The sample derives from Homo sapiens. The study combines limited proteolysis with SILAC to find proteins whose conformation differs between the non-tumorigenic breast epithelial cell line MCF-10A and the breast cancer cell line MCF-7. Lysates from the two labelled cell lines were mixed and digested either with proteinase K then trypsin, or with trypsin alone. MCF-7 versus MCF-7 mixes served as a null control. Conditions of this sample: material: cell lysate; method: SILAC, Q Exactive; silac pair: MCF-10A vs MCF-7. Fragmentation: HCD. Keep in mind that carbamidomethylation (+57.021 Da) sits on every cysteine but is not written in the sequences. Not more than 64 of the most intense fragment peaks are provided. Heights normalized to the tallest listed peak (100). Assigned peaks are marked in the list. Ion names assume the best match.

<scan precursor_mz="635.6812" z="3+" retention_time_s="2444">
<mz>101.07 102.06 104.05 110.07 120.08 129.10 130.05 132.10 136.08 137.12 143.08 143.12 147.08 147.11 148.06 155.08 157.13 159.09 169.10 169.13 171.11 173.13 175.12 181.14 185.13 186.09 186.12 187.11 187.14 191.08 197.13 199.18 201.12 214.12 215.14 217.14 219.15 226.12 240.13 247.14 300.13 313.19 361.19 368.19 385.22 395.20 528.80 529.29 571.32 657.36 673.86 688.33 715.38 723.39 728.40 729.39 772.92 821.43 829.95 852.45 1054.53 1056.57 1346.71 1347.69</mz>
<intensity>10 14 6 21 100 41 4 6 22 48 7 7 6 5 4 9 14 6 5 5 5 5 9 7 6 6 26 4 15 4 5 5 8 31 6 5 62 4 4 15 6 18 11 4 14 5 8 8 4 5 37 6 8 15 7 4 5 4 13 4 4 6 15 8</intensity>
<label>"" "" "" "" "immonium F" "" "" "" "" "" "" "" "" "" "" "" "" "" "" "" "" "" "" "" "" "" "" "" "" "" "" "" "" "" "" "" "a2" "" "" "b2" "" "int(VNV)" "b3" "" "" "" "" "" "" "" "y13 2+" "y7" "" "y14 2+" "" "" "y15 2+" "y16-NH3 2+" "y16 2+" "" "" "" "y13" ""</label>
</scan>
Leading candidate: FVNVVPTFGKKKGPN(deam)ANS
Estimated confidence: 0.50
Next best: FVNVVPTFGKKKGPNAN(deam)S (0.35)